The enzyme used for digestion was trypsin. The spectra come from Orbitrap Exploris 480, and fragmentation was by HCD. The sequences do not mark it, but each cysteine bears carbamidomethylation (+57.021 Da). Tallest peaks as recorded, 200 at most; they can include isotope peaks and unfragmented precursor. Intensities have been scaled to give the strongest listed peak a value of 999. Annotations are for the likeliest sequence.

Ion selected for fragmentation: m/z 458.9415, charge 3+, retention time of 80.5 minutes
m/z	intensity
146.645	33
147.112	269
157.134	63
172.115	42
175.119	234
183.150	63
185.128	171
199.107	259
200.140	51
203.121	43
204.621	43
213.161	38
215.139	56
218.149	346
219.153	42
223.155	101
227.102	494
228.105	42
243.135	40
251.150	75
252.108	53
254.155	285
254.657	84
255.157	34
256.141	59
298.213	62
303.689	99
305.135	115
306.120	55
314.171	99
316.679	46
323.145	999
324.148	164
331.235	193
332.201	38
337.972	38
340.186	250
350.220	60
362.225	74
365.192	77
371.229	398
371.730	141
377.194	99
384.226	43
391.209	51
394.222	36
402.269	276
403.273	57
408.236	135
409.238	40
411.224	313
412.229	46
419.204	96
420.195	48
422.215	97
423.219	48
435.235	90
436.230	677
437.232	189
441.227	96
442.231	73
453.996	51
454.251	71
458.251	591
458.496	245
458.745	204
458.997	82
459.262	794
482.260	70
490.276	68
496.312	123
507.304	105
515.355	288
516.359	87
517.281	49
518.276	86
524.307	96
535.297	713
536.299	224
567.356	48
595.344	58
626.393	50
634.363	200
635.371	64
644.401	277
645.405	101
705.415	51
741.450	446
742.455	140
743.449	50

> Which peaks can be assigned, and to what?
y1 +K 147.11; y2 +A 218.15; y3 +L 331.24; y4 +A 402.27; y5 +I 515.36; y6 +E 644.40; y7 +P 741.45; y7 2+ 371.23; b3 +ANH 323.15; b4 +I 436.23; b5 +V 535.30; b6 +V 634.36; y2-H2O 200.14; y6-H2O 626.39; y7-H2O 2+ 362.23; b3-H2O 305.14; b3-NH3 306.12; b4-NH3 419.20; b5-NH3 518.28; a4 408.24; a5 507.30; int IA-CO 157.13; int IA 185.13; int PE-CO 199.11; int IV 213.16; int EI-CO 215.14; int HI-CO 223.16; int PE 227.10; int EI 243.14; int HI 251.15; int NH 252.11; int IAL 298.21; int EIA 314.17; int PEI 340.19; int HIV 350.22; int NHI 365.19; int PEIA 411.22; int PEIAL 524.31; int PEIALA 595.34; y2 13C 219.15; int PE 13C 228.11; b3 13C 324.15; y7 2+ 13C 371.73; y4 13C 403.27; a4 13C 409.24; int PEIA 13C 412.23; b4 13C 437.23; y5 13C 516.36; b5 13C 536.30; b6 13C 635.37; y6 13C 645.41; y7 13C 742.46

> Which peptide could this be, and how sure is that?
ANHIVVPEIALAK, probability 0.99

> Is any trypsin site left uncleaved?
Count: 0.

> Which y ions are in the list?
y1, y2, y3, y4, y5, y6 and y7.